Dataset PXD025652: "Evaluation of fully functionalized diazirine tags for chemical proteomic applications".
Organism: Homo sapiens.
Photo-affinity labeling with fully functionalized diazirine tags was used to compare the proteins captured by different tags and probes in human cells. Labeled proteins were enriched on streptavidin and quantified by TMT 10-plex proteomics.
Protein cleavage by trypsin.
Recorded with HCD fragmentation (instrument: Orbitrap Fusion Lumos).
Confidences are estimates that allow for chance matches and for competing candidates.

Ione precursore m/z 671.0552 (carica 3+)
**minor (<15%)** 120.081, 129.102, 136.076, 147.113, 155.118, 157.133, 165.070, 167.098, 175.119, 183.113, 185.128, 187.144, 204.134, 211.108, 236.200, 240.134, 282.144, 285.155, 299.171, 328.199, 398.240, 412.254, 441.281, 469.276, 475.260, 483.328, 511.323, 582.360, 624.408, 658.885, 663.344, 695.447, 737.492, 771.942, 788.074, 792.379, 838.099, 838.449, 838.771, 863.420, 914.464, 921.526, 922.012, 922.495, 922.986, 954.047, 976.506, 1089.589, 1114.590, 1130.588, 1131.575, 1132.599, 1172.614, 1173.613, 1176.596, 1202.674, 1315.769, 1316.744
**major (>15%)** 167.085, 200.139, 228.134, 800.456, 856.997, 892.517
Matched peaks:
| m/z | ion |
|---|---|
| 147.11 | y(1) |
| 204.13 | y(2) |
| 663.34 | y(6) |
| 792.38 | y(7) |
| 863.42 | y(8) |
| 976.51 | y(9) |
| 1089.59 | y(10) |
| 1202.67 | y(11) |
| 771.94 | y(15)^2 |
| 800.46 | y(16)^2 |
| 857.00 | y(17)^2 |
| 892.52 | y(18)^2 |
| 228.13 | b(2) |
| 299.17 | b(3) |
| 412.25 | b(4) |
| 469.28 | b(5) |
| 129.10 | y(1)-18 |
| 211.11 | b(2)-17 |
| 282.14 | b(3)-17 |
| 200.14 | a(2) |
| 441.28 | a(5) |
| 157.13 | internal-LA-28 |
| 185.13 | internal-LA |
| 285.16 | internal-LGGG |
Top hit: NLALGGGLLLLLAESRSEGK - 99%
Molecular formula: C88H155N25O28
Calculated mass: 2010.1473 Da
Precursor error: -1.8 ppm
Intensity explained: 49%
Bonds covered: 12 of 19
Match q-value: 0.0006
From protein: Surfeit locus protein 4 (SURF4, O15260)
Location: 120-139
Species: Homo sapiens
Order taken from the database: N1-L2, G6-L9, S15-E18